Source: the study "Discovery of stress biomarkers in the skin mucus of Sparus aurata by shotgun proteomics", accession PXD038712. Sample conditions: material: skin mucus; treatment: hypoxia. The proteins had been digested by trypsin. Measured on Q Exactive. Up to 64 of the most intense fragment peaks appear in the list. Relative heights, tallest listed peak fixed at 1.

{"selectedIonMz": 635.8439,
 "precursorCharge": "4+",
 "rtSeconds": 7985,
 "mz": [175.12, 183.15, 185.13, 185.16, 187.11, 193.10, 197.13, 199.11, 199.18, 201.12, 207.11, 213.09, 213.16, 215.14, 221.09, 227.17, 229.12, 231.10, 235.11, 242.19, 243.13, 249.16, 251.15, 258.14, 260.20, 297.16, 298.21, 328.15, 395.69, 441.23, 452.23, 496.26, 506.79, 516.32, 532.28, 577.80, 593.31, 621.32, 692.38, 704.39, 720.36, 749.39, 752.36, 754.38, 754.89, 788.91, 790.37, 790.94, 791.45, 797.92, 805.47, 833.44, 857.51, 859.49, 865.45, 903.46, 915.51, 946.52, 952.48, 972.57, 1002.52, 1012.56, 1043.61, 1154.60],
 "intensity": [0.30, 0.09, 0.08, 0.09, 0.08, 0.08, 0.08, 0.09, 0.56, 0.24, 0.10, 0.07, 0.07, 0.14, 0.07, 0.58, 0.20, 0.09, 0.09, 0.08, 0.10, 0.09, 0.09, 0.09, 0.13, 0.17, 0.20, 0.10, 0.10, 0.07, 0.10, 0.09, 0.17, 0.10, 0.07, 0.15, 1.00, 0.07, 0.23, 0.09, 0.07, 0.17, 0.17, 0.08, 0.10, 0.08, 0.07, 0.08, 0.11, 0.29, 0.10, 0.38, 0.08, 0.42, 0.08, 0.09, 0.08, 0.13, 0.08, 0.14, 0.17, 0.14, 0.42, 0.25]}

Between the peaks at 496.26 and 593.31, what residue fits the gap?
The separation is 97.05, consistent with proline (P) at residue mass 97.05.

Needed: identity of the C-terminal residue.
Arginine, symbol R.

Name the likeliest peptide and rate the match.
IKLEGYELPTELPDHLVPPSHR [0.99]

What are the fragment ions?
175.12 y1; 242.19 b2; 297.16 y5²⁺; 328.15 int. PTE; 441.23 int. ELPT; 496.26 y4; 532.28 y14³⁺; 577.80 y10²⁺; 593.31 y5; 692.38 y6; 704.39 b6; 749.39 y13²⁺; 788.91 y14-H2O²⁺; 797.92 y14²⁺; 805.47 y7; 833.44 b7; 946.52 b8; 1154.60 y10
Apparently also in the isolation window: LLAITELLQQK [z=2] - 227.17 b2; 298.21 b3; 516.32 y4; 859.49 y7; 972.57 y8; 1043.61 y9